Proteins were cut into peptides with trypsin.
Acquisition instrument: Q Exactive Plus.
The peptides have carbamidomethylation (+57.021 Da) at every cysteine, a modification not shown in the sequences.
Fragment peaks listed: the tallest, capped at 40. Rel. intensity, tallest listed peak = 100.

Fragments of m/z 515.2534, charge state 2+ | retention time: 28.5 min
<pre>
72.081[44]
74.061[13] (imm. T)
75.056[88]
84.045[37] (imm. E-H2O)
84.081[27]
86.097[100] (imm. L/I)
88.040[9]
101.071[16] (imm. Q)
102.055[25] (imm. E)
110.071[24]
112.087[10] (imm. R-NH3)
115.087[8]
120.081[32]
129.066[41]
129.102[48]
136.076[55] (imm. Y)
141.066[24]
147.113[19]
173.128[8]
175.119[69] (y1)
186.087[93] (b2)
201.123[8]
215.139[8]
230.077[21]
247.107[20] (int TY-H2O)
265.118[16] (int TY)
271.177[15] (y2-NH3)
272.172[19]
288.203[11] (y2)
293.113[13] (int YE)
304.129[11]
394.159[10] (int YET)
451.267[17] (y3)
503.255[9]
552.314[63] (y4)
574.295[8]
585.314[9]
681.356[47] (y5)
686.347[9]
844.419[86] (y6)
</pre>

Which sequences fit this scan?
GQYETYLR (99%)

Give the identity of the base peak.
At m/z 86.097 the ion is imm. L/I, which denotes the immonium ion of leucine or isoleucine.